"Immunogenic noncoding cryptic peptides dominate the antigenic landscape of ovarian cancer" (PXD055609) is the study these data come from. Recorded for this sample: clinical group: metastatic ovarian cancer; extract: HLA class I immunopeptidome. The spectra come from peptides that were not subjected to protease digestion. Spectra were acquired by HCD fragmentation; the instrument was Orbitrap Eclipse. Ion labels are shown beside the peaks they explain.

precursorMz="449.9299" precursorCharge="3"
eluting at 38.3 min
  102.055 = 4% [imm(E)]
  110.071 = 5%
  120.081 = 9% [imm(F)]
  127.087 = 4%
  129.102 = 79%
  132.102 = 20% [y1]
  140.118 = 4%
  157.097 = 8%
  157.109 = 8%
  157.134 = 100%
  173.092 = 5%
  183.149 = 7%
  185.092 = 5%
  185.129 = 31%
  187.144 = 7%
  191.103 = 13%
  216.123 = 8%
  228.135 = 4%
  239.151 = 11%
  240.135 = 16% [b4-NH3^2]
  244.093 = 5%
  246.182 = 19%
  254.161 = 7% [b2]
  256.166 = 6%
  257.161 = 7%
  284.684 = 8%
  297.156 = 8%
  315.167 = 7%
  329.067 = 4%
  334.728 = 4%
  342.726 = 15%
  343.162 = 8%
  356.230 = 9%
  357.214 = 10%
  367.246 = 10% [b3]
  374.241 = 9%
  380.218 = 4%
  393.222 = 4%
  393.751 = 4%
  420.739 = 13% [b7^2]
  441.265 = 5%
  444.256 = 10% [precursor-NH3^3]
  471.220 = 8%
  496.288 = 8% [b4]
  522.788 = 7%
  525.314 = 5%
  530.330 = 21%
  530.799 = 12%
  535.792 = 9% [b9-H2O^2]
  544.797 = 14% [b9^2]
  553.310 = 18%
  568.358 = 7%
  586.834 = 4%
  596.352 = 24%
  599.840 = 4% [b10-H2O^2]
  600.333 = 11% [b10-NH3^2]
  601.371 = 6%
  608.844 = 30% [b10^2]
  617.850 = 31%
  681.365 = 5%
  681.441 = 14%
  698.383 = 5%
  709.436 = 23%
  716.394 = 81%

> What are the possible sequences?
RPLETSRFTKL
Confidence: 99%
Further peaks fit a co-eluting peptide: ALADGVQKV, charge 2, m/z 450.76; its peaks: b2 185.129, y2 246.182, b3 256.166, y3 374.241, y5 530.330, y7 716.394